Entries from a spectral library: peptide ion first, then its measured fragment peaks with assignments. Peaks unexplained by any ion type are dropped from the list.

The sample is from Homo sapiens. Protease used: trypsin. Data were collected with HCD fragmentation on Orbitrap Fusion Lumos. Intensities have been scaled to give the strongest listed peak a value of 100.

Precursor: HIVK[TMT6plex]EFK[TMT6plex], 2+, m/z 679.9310
- [554.860,100%] <y5^2>
- [230.170,77%] <cleaved tag>
- [223.155,64%] <a2>
- [611.402,58%] <y6^2>
- [1108.715,53%] <y5>
- [523.344,39%] <y2>
- [376.276,36%] <y1>
- [652.384,35%] <y3>
- [505.327,32%] <y4^2>
- [251.149,30%] <b2>
- [1009.642,30%] <y4>
- [836.518,28%] <b5>
- [110.071,27%] <Imm-H>
- [332.208,20%] <b3-H2O>
- [707.476,18%] <b4>
- [1221.797,13%] <y6>
- [350.220,11%] <b3>
- [983.588,8%] <b6>
- [670.924,8%] <precursor-H2O^2>
- [808.522,8%] <a5>
- [586.377,6%] <internal VK[TMT6plex]E>
ID confidence: confident

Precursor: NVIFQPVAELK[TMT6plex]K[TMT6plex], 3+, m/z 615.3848
- [621.914,100%] <y7^2>
- [186.124,41%] <a2>
- [677.431,20%] <y8-NH3^2>
- [214.119,20%] <b2>
- [759.477,15%] <y9^2>
- [523.853,14%] <y5^2>
- [327.203,13%] <b3>
- [1242.817,10%] <y7>
- [676.938,8%] <y8-H2O^2>
- [120.081,8%] <Imm-F>
- [685.943,8%] <y8^2>
- [816.019,7%] <y10^2>
- [573.388,7%] <y6^2>
- [230.170,7%] <cleaved tag>
- [1046.698,7%] <y5>
- [376.276,6%] <y1>
- [276.135,6%] <internal FQ>
- [423.814,5%] <y3^2>
- [233.165,5%] <internal IF-CO>
- [488.335,5%] <y4^2>
- [975.661,3%] <y4>
- [169.134,3%] <internal PV-CO>
- [846.617,3%] <y3>
- [733.534,3%] <y2>
- [261.160,3%] <internal IF>
- [867.551,3%] <internal PVAELK[TMT6plex]>
- [268.166,2%] <internal PVA>
- [389.220,2%] <internal IFQ>
- [1145.761,2%] <y6>
- [367.272,2%] <y2^2>
- [197.129,1%] <internal PV>
- [397.209,1%] <internal PVAE>
- [309.193,1%] <b3-H2O>
- [750.964,1%] <y9-NH3^2>
- [612.909,1%] <y7-H2O^2>
- [474.271,1%] <b4>
ID confidence: confident

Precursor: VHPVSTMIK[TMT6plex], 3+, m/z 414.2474
- [376.276,100%] <y1>
- [489.360,50%] <y2>
- [237.135,38%] <b2>
- [169.134,14%] <internal PV-CO>
- [230.170,13%] <cleaved tag>
- [110.071,10%] <Imm-H>
- [197.129,9%] <internal PV>
- [603.325,7%] <b6-H2O>
- [433.256,7%] <b4>
- [209.140,6%] <a2>
- [266.150,6%] <internal PVS-H2O>
- [385.209,6%] <internal PVST>
- [284.161,6%] <internal PVS>
- [620.400,6%] <y3>
- [502.278,4%] <b5-H2O>
- [334.188,4%] <b3>
- [621.336,3%] <b6>
- [235.119,3%] <internal HP>
- [316.177,3%] <b3-H2O>
- [405.261,3%] <a4>
- [359.250,3%] <y1-NH3>
- [520.288,2%] <b5>
- [734.366,2%] <b7-H2O>
- [808.480,2%] <y5>
- [593.338,1%] <a6>
- [752.374,1%] <b7>
ID confidence: confident